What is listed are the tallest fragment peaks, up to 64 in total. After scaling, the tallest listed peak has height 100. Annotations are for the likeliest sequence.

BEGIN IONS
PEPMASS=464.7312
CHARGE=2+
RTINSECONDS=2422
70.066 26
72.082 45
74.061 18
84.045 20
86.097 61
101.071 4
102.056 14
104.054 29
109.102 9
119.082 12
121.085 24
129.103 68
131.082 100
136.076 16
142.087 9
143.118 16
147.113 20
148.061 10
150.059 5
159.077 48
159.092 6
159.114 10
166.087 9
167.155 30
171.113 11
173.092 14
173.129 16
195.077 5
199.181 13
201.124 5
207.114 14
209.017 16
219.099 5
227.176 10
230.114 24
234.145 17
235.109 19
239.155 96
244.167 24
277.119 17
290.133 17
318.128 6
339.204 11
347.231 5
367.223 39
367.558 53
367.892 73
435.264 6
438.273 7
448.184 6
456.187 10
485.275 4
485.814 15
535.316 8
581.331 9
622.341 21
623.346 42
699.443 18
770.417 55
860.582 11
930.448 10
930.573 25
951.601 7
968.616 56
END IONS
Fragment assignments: {"imm P": 70.07, "imm M": 104.05, "y1-H2O": 129.10, "a2": 131.08, "y1": 147.11, "b2": 159.08, "y2": 244.17, "y4": 438.27}
Proposed peptide: SAM[Oxidation]ANPPPK
How sure: confident, 99%
Molecular formula: C39H65N11O13S | Monoisotopic mass: 927.4484 Da | Precursor mass error: -0.6 ppm | Intensity explained: 23% | Bonds covered: 4 of 8 | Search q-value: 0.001 | Protein match: DBF4-type zinc finger-containing protein 2 (ZDBF2, Q9HCK1) | Residues: 2284-2292 | Protein's organism: Homo sapiens | Observed mass: 927.448 Da | Order not fixed by the main ion series: S1-A2, M3-N5

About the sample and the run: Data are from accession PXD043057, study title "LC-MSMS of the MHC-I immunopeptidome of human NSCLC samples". Species of origin: Homo sapiens. Experimental condition: material: lung tumor tissue; clinical group: non-small cell lung carcinoma; extract: MHC class I immunoprecipitation (W6/32), eluted peptides. Digestion: none; peptides measured without protease treatment. Mass spectrometer used: orbitrap.